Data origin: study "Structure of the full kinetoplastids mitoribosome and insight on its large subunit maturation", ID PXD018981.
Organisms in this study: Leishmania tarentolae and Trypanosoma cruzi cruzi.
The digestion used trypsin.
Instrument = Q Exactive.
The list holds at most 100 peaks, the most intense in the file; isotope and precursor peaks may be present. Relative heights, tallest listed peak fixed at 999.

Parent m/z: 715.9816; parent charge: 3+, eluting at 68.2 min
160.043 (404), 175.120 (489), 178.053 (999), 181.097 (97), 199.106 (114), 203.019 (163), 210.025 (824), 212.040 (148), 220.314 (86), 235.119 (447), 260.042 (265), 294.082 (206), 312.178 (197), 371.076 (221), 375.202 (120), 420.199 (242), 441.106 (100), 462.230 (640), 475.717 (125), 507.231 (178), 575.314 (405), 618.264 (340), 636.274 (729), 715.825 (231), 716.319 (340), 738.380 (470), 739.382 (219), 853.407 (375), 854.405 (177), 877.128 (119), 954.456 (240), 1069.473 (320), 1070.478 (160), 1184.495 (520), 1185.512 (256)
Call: PHNASEPTQDDTDYLSAER 0.99
Modifications: none; Formula: C88H132N26O37; Theoretical neutral mass: 2144.9247 Da; Share of listed intensity explained: 57%; Bonds covered: 13 of 18; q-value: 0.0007; Measured neutral mass: 2144.923 Da; Order not fixed by the main ion series: P1-H2, N3-A4, P7-Q9, A17-E18
Matched peaks: y(1) (175.120), y(3) (375.202), y(4) (462.230), y(5) (575.314), y(6) (738.380), y(7) (853.407), y(8) (954.456), y(9) (1069.473), y(10) (1184.495), b(2) (235.119), b(4) (420.199), b(5) (507.231), b(6) (636.274), b(6)-H2O (618.264), PT-H2O internal (181.097), PT internal (199.106), y(6) 13C (739.382), y(7) 13C (854.405), y(9) 13C (1070.478)